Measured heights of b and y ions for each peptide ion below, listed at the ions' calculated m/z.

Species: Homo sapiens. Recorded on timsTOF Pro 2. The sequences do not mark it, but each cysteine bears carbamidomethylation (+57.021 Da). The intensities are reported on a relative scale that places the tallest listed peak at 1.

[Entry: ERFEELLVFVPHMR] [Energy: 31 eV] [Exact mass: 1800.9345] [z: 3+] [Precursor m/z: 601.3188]
#ProductMz|Int.|ion
459.240|0.771|b(7)²⁺
508.774|0.314|b(8)²⁺
540.271|0.914|y(4)
562.262|0.600|b(4)
639.340|0.843|y(5)
691.305|0.143|b(5)
786.408|0.571|y(6)
804.389|0.872|b(6)
885.476|0.757|y(7)
917.473|0.500|b(7)
998.560|0.171|y(8)
1016.541|1.000|b(8)
1163.609|0.143|b(9)

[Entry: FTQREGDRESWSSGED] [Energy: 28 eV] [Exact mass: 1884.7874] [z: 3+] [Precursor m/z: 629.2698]
#ProductMz|Int.|ion
331.666|0.256|b(5)²⁺
407.141|0.533|y(4)
494.173|0.633|y(5)
495.741|0.489|b(8)²⁺
560.263|0.833|b(9)²⁺
603.779|0.278|b(10)²⁺
662.326|0.267|b(5)
680.252|0.411|y(6)
696.818|0.533|b(11)²⁺
740.334|0.467|b(12)²⁺
755.314|0.311|y(13)²⁺
783.850|0.600|b(13)²⁺
812.361|0.855|b(14)²⁺
819.343|0.589|y(14)²⁺
834.374|0.367|b(7)
869.867|0.300|y(15)²⁺
876.882|1.000|b(15)²⁺

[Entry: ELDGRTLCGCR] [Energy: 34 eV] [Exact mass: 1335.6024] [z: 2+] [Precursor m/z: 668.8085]
#ProductMz|Int.|ion
243.134|0.149|b(2)
392.171|1.000|y(3)
552.202|0.806|y(4)
571.283|0.702|b(5)
665.286|0.597|y(5)
766.333|0.149|y(6)
785.415|0.149|b(7)
1162.498|0.164|b(10)

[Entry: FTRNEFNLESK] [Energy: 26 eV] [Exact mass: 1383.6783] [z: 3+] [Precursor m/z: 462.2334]
#ProductMz|Int.|ion
234.145|0.147|y(2)
363.187|0.560|y(3)
398.193|0.613|b(6)²⁺
405.224|1.000|b(3)
476.271|0.533|y(4)
519.267|0.560|b(4)
568.788|0.133|y(9)²⁺
590.314|0.733|y(5)
619.312|0.453|y(10)²⁺
619.794|0.600|b(10)²⁺
648.310|0.307|b(5)
737.383|0.147|y(6)
795.378|0.520|b(6)
909.421|0.933|b(7)

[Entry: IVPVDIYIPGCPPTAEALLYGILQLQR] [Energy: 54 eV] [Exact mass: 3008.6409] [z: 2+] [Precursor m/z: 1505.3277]
#ProductMz|Int.|ion
416.262|0.156|y(3)
637.392|1.000|b(6)
800.455|0.172|b(7)
913.539|0.578|b(8)
990.573|0.156|y(8)
1103.657|0.391|y(9)

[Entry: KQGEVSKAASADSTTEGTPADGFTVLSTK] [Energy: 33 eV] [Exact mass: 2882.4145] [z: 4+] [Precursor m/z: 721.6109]
#ProductMz|Int.|ion
335.193|0.901|y(3)
448.277|0.563|y(4)
542.293|0.479|b(5)
568.303|1.000|y(11)²⁺
586.799|0.338|b(12)²⁺
618.827|0.761|y(12)²⁺
629.325|0.549|b(6)
630.315|0.310|b(13)²⁺
647.338|0.155|y(13)²⁺
648.393|0.352|y(6)
680.839|0.690|b(14)²⁺
731.363|0.141|b(15)²⁺
795.461|0.155|y(7)
824.395|0.718|b(17)²⁺
828.457|0.648|b(8)
852.483|0.732|y(8)
874.919|0.465|b(18)²⁺
958.963|0.958|b(20)²⁺
967.509|0.380|y(9)
986.527|0.338|b(10)
1038.547|0.155|y(10)
1135.599|0.352|y(11)
1293.668|0.507|y(13)

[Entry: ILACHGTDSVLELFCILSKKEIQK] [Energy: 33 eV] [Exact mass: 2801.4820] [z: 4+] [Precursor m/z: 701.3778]
#ProductMz|Int.|ion
388.255|0.697|y(3)
430.764|0.259|y(7)²⁺
478.219|0.607|b(9)²⁺
543.848|0.686|y(9)²⁺
595.302|0.112|b(5)
623.863|0.573|y(10)²⁺
645.393|0.112|y(5)
648.816|0.517|b(12)²⁺
697.397|0.551|y(11)²⁺
705.358|0.573|b(13)²⁺
753.939|0.629|y(12)²⁺
773.488|0.641|y(6)
818.461|0.686|y(13)²⁺
860.520|0.360|y(7)
868.398|0.124|b(8)
875.003|0.438|y(14)²⁺
955.430|0.472|b(9)
973.604|0.135|y(8)
1054.499|1.000|b(10)
1086.688|0.393|y(9)
1104.601|0.112|y(19)²⁺
1296.625|0.382|b(12)
1506.871|0.270|y(12)

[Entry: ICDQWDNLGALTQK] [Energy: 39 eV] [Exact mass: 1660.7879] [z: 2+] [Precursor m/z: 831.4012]
#ProductMz|Int.|ion
274.122|0.250|b(2)
275.171|0.612|y(2)
376.219|1.000|y(3)
389.149|0.938|b(3)
489.303|0.625|y(4)
517.208|0.275|b(4)
560.340|0.688|y(5)
617.362|0.987|y(6)
703.287|0.625|b(5)
730.446|0.775|y(7)
818.314|0.488|b(6)
844.489|0.288|y(8)
932.357|0.562|b(7)
959.516|0.337|y(9)
1045.441|0.525|b(8)
1145.595|0.525|y(10)
1286.583|0.137|b(11)
1388.680|0.562|y(12)